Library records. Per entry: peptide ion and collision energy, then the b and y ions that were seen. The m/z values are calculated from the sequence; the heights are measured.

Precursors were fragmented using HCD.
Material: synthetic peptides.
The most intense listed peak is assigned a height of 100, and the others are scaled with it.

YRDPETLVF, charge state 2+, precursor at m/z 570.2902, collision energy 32
166.086	34	y1
265.155	18	y2
320.172	2	b2
381.674	8	b6 2+
435.199	8	b3
438.217	6	b7 2+
661.294	13	b5
762.342	47	b6
875.426	100	b7
974.494	24	b8

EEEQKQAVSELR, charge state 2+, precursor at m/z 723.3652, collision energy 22
175.119	20	y1
288.203	60	y2
388.135	10	b3
504.278	50	y4
516.194	20	b4
529.801	40	y9 2+
594.323	70	y10 2+
603.346	30	y5
644.289	10	b5
658.844	50	y11 2+
674.383	50	y6
772.347	20	b6
802.442	100	y7
843.384	10	b7
930.537	40	y8
942.453	30	b8
1058.595	20	y9
1158.527	20	b10

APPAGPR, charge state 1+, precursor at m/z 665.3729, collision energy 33
169.097	100	b2
175.119	43	y1
266.150	63	b3
272.172	29	y2
329.193	45	y3
337.187	69	b4
394.208	84	b5
400.230	27	y4
491.261	29	b6
497.283	92	y5
594.336	31	y6

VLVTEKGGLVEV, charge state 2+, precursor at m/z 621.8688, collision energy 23
118.086	11	y1
213.160	97	b2
247.129	30	y2
312.228	25	b3
346.197	7	y3
413.276	8	b4
449.274	4	b9 2+
498.808	12	b10 2+
515.793	9	y10 2+
516.303	3	y5
563.329	43	b11 2+
572.335	5	y11 2+
573.324	3	y6
670.413	5	b6
701.419	8	y7
784.456	16	b8
830.462	15	y8
897.540	29	b9
931.509	75	y9
996.609	65	b10
1030.578	100	y10
1125.651	18	b11
1143.662	7	y11

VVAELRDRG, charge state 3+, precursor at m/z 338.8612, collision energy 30
199.144	4	b2
232.140	12	y2
308.680	46	y5 2+
347.167	6	y3
373.201	4	y6 2+
408.720	100	y7 2+
458.254	95	y8 2+